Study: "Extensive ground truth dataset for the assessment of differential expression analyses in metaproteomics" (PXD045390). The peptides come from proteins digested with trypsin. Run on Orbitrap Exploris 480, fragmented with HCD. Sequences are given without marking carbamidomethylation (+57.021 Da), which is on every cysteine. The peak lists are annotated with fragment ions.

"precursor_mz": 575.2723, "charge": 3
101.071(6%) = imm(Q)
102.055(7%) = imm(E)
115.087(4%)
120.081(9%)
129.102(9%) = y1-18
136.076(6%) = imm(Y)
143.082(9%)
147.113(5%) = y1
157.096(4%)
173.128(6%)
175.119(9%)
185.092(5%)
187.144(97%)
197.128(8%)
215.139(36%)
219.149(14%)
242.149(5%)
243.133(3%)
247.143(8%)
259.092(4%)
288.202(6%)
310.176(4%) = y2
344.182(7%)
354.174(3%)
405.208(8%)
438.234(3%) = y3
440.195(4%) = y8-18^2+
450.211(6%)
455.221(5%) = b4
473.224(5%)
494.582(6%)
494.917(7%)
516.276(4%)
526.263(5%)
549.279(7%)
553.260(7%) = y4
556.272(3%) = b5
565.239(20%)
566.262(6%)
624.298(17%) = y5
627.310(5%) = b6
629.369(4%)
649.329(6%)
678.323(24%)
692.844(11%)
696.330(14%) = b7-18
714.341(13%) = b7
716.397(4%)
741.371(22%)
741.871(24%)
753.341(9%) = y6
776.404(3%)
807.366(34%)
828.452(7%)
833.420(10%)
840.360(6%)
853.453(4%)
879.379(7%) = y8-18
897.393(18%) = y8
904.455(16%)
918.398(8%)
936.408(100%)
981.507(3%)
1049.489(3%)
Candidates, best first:
  TPQQTASLGSEADQYK (confidence 90%)
Formula: C72H114N20O29
Precursor error: -6.4 ppm
Cleavages seen: 11 of 15
Neutral mass: 1722.795 Da
Order not fixed by the main ion series: T1-Q4, G9-S10
Probable second peptide in the scan: TLEELCTER (2+), giving y1 at 175.119, b2 at 215.139, b3 at 344.182, y3 at 405.208, b4 at 473.224, y4 at 565.239, y5 at 678.323, y6 at 807.366, y7 at 936.408, y8 at 1049.489